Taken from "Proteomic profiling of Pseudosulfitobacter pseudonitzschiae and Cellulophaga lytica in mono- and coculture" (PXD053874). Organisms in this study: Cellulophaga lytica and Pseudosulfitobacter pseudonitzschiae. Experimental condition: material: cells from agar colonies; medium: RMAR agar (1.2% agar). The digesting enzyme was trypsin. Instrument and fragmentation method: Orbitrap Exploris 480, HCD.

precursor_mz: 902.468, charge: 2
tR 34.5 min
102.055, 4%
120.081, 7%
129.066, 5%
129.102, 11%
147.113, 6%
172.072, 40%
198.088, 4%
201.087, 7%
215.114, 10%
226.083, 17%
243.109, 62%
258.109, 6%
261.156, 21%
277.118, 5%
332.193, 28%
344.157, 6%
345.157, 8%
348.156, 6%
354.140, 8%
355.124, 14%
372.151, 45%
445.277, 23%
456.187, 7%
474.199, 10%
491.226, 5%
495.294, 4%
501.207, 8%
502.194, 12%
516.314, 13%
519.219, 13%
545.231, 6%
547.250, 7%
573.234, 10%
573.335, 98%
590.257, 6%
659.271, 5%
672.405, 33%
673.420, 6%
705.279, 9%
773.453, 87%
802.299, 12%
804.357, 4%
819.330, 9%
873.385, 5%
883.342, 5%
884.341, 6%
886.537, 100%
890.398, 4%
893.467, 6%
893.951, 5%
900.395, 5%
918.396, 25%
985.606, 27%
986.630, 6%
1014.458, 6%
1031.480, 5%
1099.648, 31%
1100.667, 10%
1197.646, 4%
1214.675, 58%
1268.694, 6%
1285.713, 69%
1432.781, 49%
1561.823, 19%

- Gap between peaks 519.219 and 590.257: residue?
  The two peaks differ by 71.038; this matches alanine (A), residue mass 71.037.

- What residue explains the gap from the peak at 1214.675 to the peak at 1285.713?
  They sit 71.038 apart, and that matches alanine (A) (residue mass 71.037).

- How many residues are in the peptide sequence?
  It has 18 residues.

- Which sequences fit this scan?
  NGAEFADNVITVGALANK - 99%

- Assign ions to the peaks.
  102.055 = imm(E) | 120.081 = imm(F) | 129.066 = int GA | 129.102 = y1-H2O | 147.113 = y1 | 172.072 = b2 | 201.087 = int AE | 215.114 = a3 | 226.083 = b3-NH3 | 243.109 = b3 | 258.109 = int GAE | 261.156 = y2 | 277.118 = int EF | 332.193 = y3 | 344.157 = a4 | 348.156 = int AEF | 354.140 = b4-H2O | 355.124 = b4-NH3 | 372.151 = b4 | 445.277 = y4 | 491.226 = a5 | 501.207 = b5-H2O | 502.194 = b5-NH3 | 516.314 = y5 | 519.219 = b5 | 573.234 = b6-NH3 | 573.335 = y6 | 590.257 = b6 | 672.405 = y7 | 705.279 = b7 | 773.453 = y8 | 802.299 = b8-NH3 | 819.330 = b8 | 886.537 = y9 | 890.398 = a9 | 893.467 = precursor-H2O 2+ | 893.951 = precursor-NH3 2+ | 918.396 = b9 | 985.606 = y10 | 1014.458 = b10-NH3 | 1031.480 = b10 | 1099.648 = y11 | 1197.646 = y12-NH3 | 1214.675 = y12 | 1268.694 = y13-NH3 | 1285.713 = y13 | 1432.781 = y14 | 1561.823 = y15

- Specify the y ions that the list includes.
  y1, y2, y3, y4, y5, y6, y7, y8, y9, y10, y11, y12, y13, y14 and y15.

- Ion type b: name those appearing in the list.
  b2, b3, b4, b5, b6, b7, b8, b9 and b10.

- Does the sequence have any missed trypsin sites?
  Missed sites: 0.